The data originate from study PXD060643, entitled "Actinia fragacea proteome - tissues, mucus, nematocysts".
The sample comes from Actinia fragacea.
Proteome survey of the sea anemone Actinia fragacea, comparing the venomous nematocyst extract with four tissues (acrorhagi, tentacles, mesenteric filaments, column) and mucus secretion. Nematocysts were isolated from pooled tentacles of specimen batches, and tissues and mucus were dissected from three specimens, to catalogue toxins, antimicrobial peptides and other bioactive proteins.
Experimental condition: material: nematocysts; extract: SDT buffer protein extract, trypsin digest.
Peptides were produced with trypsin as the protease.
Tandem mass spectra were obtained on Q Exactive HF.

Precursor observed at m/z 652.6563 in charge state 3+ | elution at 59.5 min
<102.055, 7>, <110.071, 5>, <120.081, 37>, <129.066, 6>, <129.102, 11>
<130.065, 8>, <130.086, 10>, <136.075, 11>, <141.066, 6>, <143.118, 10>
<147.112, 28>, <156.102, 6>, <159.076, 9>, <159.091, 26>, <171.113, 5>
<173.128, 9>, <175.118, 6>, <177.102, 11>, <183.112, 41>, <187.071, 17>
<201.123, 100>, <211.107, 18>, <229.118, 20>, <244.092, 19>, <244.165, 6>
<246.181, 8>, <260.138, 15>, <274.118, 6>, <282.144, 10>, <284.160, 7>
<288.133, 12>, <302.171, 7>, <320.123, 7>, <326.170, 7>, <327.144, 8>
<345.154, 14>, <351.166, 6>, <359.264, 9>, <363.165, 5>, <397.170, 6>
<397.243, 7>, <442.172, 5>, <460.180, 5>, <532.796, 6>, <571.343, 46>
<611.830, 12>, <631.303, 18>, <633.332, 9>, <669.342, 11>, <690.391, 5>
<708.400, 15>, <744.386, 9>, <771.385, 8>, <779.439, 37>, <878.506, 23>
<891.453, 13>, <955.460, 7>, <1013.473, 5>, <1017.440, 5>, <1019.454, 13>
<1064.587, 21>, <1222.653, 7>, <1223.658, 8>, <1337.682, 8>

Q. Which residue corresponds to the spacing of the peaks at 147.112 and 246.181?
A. Delta = 99.069; match: valine (V) (residue mass 99.068).

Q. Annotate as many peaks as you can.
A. a1 at 102.06, immonium H at 110.07, immonium F at 120.08, y1-H2O at 129.10, y1-NH3 at 130.09, int GT-H2O at 141.07, int VA-CO at 143.12, y1 at 147.11, int GT at 159.08, immonium W at 159.09, int VA at 171.11, int AD at 187.07, a2 at 201.12, b2-H2O at 211.11, b2 at 229.12, int ADG at 244.09, y2 at 246.18, int TW-CO at 260.14, b3-H2O at 282.14, int TW at 288.13, int DGF at 320.12, int PDL at 326.17, int GTW-H2O at 327.14, int GTW at 345.15, y3 at 359.26, b4-H2O at 397.17, int DGTW at 460.18, y9++ at 532.80, y5 at 571.34, y11++ at 611.83, y12++ at 669.34, y6-H2O at 690.39, y6 at 708.40, y14++ at 771.39, y7 at 779.44, y8 at 878.51, y9 at 1064.59, y11 at 1222.65, y11 M+1 at 1223.66, y12 at 1337.68

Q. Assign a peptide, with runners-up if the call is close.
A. EVADGFDGTWVAHPDLVK
Conf.: very high, 99%

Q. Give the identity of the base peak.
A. That's a2 at m/z 201.123, in other words the first 2 residues (EV), charge 1+, minus CO.

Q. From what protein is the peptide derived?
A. Malate synthase (LOC116307235, A0A6P8J861, Actinia tenebrosa), residues 416 to 433.

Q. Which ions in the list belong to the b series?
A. b2.

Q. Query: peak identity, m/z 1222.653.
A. m/z 1222.653 represents y11, namely the last 11 residues (GTWVAHPDLVK), charge 1+.